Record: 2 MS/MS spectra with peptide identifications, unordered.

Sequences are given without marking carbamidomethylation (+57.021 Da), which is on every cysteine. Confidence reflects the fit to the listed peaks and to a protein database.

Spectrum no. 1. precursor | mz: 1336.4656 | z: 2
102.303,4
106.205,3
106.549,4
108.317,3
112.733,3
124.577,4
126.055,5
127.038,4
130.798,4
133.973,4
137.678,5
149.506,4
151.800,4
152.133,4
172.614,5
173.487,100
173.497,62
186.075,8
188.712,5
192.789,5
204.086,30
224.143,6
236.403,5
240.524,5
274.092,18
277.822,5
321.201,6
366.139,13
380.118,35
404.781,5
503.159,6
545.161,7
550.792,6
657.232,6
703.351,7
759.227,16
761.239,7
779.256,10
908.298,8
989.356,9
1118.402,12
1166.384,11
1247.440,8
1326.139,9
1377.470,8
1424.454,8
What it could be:
  VEEEDEEEEEEEEEEEEEEDE at M+1 (confidence 90%)
Elemental formula: C103H147N21O62; Residues whose order the peaks leave open: V1-E8, E16-E21
Fragment matches: [(779.256, "y6"), (908.298, "y7"), (1166.384, "y9"), (989.356, "b8"), (1118.402, "b9"), (1247.440, "b10"), (503.159, "y4-H2O"), (761.239, "y6-H2O")]

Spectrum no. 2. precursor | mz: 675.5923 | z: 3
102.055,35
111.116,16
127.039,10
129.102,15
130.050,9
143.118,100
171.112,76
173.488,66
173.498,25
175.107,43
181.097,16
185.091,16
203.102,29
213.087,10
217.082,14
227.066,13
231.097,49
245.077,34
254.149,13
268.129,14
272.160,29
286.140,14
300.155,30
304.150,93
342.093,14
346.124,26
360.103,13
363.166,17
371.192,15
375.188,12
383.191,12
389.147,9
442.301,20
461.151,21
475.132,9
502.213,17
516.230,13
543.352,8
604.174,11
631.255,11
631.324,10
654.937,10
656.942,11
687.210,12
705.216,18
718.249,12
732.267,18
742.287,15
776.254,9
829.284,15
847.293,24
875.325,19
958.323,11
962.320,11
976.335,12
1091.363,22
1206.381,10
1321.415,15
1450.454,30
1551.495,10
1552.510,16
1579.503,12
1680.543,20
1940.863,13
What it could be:
  AVTEDDEDEDDDKEDEVG (confidence 90%)
Elemental formula: C78H117N19O44; Specificity: one end was not made by the enzyme; Residues whose order the peaks leave open: A1-V2, E4-D5, E7-D8, E9-D15, V17-G18
Fragment matches: [(175.107, "y2"), (304.150, "y3"), (171.112, "b2"), (272.160, "b3"), (516.230, "b5"), (631.255, "b6"), (875.325, "b8"), (286.140, "y3-H2O"), (254.149, "b3-H2O"), (383.191, "b4-H2O"), (742.287, "b7-H2O"), (143.118, "a2"), (342.093, "internal EDD-H2O"), (346.124, "internal TED"), (360.103, "internal EDD"), (461.151, "internal TEDD"), (475.132, "internal DDED"), (502.213, "internal KEDE"), (102.055, "imm(E)")]

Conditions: Peptides were generated by digestion with trypsin. The measurements used Orbitrap Fusion as the mass spectrometer and HCD for fragmentation.